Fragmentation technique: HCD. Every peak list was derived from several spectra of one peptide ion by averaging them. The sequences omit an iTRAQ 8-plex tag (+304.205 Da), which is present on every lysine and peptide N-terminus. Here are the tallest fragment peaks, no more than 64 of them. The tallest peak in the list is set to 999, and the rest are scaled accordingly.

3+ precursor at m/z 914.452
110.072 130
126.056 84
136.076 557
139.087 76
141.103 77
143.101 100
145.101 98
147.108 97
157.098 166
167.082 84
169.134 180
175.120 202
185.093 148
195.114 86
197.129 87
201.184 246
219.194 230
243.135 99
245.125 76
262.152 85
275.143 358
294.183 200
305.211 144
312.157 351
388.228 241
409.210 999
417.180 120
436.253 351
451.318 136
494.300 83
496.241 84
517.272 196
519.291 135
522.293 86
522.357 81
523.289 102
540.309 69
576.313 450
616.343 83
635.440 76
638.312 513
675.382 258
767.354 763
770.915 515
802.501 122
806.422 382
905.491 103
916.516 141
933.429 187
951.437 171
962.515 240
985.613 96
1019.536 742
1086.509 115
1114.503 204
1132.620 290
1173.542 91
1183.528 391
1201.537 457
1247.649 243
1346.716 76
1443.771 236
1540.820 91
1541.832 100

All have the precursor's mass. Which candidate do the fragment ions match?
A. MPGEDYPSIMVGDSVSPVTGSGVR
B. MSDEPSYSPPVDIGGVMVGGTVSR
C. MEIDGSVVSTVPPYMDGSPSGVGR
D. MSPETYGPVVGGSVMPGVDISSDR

MSDEPSYSPPVDIGGVMVGGTVSR (B).

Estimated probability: 99%
Annotated peaks:
| m/z | ion |
|---|---|
| 136.076 | immonium Y |
| 157.098 | int GV |
| 167.082 | int PS-H2O |
| 169.134 | int PV-CO |
| 175.120 | y1 |
| 185.093 | int PS |
| 195.114 | int PP |
| 197.129 | int PV |
| 245.125 | y2-NH3 |
| 262.152 | y2 |
| 294.183 | int PPV |
| 305.211 | tag ion |
| 312.157 | int PVD |
| 409.210 | int PPVD |
| 436.253 | b1 |
| 519.291 | y5 |
| 522.293 | int PPVDI |
| 523.289 | b2 |
| 576.313 | y6 |
| 638.312 | b3 |
| 675.382 | y7 |
| 767.354 | b4 |
| 770.915 | y16 2+ |
| 806.422 | y8 |
| 905.491 | y9 |
| 933.429 | b6-H2O |
| 951.437 | b6 |
| 962.515 | y10 |
| 1019.536 | y11 |
| 1086.509 | a7 |
| 1114.503 | b7 |
| 1132.620 | y12 |
| 1173.542 | a8 |
| 1183.528 | b8-H2O |
| 1201.537 | b8 |
| 1247.649 | y13 |
| 1346.716 | y14 |
| 1443.771 | y15 |
| 1540.820 | y16 |
| 1541.832 | y16 isotope |